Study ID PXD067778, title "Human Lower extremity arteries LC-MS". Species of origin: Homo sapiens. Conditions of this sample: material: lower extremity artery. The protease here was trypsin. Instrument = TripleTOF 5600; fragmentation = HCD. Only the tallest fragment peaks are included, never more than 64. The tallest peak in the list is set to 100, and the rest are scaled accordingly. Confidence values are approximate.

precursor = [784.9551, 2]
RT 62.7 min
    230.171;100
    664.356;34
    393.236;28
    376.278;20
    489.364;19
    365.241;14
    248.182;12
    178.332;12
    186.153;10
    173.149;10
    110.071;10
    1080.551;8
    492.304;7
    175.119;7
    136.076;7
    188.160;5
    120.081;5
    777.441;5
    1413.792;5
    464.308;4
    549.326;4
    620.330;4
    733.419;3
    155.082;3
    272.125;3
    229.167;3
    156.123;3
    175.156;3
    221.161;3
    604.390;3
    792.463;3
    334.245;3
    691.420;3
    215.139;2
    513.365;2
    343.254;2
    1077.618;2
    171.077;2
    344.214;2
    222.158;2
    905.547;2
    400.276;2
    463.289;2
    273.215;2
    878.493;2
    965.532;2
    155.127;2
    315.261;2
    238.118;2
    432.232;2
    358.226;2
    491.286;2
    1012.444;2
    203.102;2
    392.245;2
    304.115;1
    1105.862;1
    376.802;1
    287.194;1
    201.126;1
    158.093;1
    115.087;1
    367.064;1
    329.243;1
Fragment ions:
ion	m/z
y1	376.278
y2	489.364
y3	604.390
y4	691.420
y5	792.463
y6	905.547
y8	1077.618
b1	393.236
b2	492.304
b3	549.326
b4	664.356
b5	777.441
b6	878.493
b7	965.532
b8	1080.551
a1	365.241
a2	464.308
int VGD	272.125
int TSD	304.115
imm(Y)	136.076
cleaved tag	230.171
Peptide: (tmt)-YVGDITSDIK(tmt) - high, 99%
PTMs: a TMT 6/10/11-plex tag on the N-terminus and a TMT 6/10/11-plex tag on K10
Molecular formula: C65[13C]8H119N13[15N]2O22
Share of listed intensity explained: 65%
Bonds covered: 9 of 9
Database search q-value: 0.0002
From protein: Nebulin (NEB, P20929)
Neutral mass: 1567.896 Da
Order not fixed by the main ion series: none